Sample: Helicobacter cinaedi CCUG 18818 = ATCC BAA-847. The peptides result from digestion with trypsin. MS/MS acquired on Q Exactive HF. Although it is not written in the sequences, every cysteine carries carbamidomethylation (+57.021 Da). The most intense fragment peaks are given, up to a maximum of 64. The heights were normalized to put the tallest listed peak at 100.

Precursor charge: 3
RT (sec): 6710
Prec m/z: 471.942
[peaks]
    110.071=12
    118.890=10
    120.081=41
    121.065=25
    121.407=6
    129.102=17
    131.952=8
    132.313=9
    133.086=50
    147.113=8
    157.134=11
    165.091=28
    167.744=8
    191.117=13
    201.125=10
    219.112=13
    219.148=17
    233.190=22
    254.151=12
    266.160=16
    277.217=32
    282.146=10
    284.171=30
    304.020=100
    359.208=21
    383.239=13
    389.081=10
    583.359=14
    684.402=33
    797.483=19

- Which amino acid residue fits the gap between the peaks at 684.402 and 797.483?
  The distance between the peaks is 113.081, which fits the residue mass of leucine or isoleucine (L/I), 113.084.

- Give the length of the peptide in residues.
  A total of 13 residues.

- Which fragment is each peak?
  [(110.071, "immonium H"), (120.081, "immonium F"), (129.102, "y1-H2O"), (147.113, "y1"), (266.160, "y2-H2O"), (282.146, "b3-H2O"), (284.171, "y2"), (383.239, "y3"), (583.359, "y5"), (684.402, "y6"), (797.483, "y7")]

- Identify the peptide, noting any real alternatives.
  EGIVFAITSIVHK
Assignment confidence: firm, 99%
Alternatives: none found

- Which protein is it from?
  Motility accessory factor (HCBAA847_1111, A0AAI8MMJ0), residues 301 to 313.